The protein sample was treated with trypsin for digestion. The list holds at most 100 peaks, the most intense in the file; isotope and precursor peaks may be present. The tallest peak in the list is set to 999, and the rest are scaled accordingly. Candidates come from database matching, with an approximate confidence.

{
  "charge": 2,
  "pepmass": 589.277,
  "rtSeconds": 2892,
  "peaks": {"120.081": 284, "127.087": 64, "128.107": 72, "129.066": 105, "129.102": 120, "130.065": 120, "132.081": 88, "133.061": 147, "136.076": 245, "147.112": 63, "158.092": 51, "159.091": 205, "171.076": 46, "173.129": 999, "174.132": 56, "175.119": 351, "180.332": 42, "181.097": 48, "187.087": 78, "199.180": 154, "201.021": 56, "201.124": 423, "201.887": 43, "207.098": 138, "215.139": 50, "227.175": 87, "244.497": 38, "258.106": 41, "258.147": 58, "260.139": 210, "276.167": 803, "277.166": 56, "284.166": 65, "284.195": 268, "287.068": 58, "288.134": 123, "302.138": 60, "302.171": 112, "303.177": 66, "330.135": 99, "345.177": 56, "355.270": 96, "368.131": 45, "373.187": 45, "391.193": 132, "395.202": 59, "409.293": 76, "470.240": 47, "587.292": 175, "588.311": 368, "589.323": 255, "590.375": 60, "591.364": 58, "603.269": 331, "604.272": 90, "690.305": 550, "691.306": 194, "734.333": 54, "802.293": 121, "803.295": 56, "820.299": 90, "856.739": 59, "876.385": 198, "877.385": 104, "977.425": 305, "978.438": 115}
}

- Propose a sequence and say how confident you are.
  {"SITWSPDDTR": "very strong"}

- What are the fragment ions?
  175.119 y1 +R | 276.167 y2 +T | 391.193 y3 +D | 603.269 y5 +PD | 302.138 y5++ | 690.305 y6 +S | 876.385 y7 +W | 977.425 y8 +T | 201.124 b2 +SI | 302.171 b3 +T | 158.092 y1-NH3 | 470.240 b4-H2O | 173.129 a2 | 215.139 int. IT | 260.139 int. TW-CO | 288.134 int. TW | 159.091 imm(W) | 174.132 a2 iso1 | 604.272 y5 iso1 | 691.306 y6 iso1 | 877.385 y7 iso1

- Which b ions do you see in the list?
  b2 and b3.

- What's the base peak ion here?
  For m/z 173.129, the assignment is a2: the first 2 residues (SI), charge 1+, minus CO.

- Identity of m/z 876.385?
  The peak at m/z 876.385 comes from y7, that is, the last 7 residues (WSPDDTR), charge 1+.